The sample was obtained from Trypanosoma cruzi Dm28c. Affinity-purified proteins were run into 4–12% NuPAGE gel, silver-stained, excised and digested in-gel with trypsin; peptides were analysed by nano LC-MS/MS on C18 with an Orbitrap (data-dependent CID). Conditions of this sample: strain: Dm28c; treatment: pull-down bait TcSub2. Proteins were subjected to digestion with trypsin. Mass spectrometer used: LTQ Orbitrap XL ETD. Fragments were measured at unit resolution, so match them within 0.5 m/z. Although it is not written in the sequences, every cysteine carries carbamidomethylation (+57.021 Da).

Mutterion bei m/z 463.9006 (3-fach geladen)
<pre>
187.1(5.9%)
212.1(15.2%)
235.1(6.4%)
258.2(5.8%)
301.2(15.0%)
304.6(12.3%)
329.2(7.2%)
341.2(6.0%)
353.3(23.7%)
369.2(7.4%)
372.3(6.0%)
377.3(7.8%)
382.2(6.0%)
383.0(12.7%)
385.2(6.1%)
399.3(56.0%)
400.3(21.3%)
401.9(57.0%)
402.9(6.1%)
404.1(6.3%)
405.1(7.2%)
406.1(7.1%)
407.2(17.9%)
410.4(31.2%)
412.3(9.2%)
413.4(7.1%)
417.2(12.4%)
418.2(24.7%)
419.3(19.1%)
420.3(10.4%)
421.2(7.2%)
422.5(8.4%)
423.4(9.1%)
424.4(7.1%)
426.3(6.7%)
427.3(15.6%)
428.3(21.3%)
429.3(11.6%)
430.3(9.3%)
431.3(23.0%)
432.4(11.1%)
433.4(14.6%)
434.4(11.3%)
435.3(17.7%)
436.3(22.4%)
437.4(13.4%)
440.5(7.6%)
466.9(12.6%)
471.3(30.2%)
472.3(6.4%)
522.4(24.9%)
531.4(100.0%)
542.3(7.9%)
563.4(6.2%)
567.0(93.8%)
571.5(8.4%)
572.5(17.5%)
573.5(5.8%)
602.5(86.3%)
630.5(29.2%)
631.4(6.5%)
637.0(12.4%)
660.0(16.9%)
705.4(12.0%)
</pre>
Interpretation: AS[Formyl]AAEINPHPAQR
Posterior probability: 80%
Runners-up: [Formyl]-ASAAEINPHPAQR (5%)
The fragments leave the site open.
Marked peaks for the leading candidate:
- 471.3: y4
- 705.4: y6
- 353.3: y6^2+
- 410.4: y7^2+
- 466.9: y8^2+
- 531.4: y9^2+
- 567.0: y10^2+
- 602.5: y11^2+
- 660.0: y12^2+
- 187.1: b2
- 258.2: b3
- 329.2: b4
- 401.9: y11^3+ or y7-NH3^2+
- 472.3: y4 13C